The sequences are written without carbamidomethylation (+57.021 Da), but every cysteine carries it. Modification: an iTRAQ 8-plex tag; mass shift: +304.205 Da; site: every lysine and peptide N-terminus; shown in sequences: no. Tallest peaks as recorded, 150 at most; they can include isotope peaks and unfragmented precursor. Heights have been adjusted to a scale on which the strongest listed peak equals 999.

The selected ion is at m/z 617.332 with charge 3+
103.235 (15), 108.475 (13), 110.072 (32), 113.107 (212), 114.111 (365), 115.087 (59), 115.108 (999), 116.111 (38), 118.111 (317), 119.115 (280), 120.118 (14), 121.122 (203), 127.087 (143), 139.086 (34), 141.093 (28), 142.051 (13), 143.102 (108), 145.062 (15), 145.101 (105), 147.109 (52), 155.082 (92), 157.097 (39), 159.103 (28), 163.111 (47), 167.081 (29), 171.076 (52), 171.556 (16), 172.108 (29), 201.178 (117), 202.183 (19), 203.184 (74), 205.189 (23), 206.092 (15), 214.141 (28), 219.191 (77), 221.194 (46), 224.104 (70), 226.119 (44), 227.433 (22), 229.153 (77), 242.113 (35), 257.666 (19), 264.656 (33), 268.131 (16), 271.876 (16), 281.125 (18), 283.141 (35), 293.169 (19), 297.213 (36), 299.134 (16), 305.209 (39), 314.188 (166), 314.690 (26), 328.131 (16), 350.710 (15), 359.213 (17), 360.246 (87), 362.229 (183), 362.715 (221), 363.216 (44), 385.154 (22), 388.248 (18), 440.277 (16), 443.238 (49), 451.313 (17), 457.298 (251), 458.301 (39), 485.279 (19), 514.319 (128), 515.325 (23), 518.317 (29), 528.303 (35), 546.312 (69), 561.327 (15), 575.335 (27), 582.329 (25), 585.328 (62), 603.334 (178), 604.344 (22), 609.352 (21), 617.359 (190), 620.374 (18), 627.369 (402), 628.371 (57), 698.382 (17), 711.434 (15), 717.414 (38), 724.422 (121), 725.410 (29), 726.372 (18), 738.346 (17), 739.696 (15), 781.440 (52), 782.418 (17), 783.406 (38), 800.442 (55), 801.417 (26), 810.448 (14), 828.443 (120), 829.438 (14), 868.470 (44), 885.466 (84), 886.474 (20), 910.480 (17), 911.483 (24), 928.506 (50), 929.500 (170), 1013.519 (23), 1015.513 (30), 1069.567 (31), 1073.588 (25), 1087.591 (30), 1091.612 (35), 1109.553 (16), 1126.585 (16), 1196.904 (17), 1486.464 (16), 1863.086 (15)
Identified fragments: none
Proposed peptides: unidentified

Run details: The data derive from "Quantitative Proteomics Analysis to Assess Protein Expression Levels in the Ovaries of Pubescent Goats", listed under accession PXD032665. Sample origin: Capra hircus. Proteins were cut into peptides with trypsin. Acquisition was done on Q Exactive HF.